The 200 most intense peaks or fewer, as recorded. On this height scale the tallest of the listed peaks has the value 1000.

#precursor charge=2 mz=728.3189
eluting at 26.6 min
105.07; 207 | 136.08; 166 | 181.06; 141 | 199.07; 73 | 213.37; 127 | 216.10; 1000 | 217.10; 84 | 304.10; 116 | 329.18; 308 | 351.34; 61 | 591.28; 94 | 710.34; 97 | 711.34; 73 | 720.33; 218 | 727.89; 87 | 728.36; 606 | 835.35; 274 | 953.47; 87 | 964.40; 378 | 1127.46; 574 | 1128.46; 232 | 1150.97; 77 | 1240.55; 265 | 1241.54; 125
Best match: SQLYEDETNSNR
Estimated probability: 99%
Modifications: none; Chemical formula: C58H90N18O26; Calculated mass: 1454.6274 Da; Mass error: -2.8 ppm; Intensity explained: 69%; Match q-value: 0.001; Order not fixed by the main ion series: S1-Q2, T8-R12
Assigned peaks:
- imm(Y), 136.08
- b2-NH3, 199.07
- b2, 216.10
- b2 iso1, 217.10
- b3, 329.18
- y5, 591.28
- y6, 720.33
- y7, 835.35
- y8, 964.40
- y9, 1127.46
- y9 iso1, 1128.46
- y10, 1240.55
- y10 iso1, 1241.54

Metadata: Sample from Maribacter sp. MAR_2009_72. The peptides result from digestion with trypsin. Spectra from Q Exactive HF, fragmentation method HCD.